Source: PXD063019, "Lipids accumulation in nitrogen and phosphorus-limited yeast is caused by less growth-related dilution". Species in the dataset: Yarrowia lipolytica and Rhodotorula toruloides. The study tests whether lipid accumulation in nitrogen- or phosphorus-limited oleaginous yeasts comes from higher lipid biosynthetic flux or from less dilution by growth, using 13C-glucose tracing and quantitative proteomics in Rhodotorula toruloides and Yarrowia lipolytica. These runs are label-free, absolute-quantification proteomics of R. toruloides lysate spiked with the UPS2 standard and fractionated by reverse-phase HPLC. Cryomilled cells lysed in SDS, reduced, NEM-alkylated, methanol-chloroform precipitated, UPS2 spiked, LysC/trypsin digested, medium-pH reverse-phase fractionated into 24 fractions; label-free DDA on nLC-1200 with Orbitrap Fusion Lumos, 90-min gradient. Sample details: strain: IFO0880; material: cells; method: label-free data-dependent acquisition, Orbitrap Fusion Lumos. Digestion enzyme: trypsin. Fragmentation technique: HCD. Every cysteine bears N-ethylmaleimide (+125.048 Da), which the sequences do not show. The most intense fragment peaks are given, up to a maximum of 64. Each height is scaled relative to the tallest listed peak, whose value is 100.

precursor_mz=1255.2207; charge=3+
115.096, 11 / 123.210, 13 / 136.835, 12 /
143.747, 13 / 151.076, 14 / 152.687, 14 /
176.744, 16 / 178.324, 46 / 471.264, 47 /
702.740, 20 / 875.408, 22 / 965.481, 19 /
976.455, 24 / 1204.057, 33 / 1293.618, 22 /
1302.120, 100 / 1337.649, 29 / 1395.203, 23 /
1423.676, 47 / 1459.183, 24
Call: NDEETEEAGDAPVGNNAVSDAADQLANTHLEDGAAPR
ID confidence: tentative
Interpreted peaks: y26^2 = 1302.120; y5 = 471.264; y29^2 = 1423.676; y24^2 = 1204.057; y27^2 = 1337.649; y19^2 = 976.455; y30^2 = 1459.183; y26-17^2 = 1293.618; y9 = 965.481